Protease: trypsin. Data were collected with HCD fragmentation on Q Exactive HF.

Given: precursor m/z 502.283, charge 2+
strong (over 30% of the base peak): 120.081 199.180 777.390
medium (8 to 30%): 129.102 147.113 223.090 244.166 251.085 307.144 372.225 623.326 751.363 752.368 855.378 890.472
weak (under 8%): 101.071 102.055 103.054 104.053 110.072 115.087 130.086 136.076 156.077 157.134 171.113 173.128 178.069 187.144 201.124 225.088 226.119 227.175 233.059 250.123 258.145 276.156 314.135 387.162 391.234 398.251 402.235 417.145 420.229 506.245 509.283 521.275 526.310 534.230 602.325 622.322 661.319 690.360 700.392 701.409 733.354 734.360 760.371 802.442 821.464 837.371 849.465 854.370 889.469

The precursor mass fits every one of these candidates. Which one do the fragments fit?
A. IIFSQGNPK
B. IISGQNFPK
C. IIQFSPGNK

The answer is B. A count of matched b and y ions gives 5 for A, 7 for B and 4 for C.

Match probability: 99%
What each peak is:
101.071 Imm-Q
120.081 Imm-F
129.102 y1-H2O
130.086 y1-NH3
147.113 y1
173.128 internal-IS-CO
199.180 a2
201.124 internal-IS
227.175 b2
244.166 y2
258.145 internal-ISG
387.162 internal-SGQN
391.234 y3
690.360 y6
777.390 y7
890.472 y8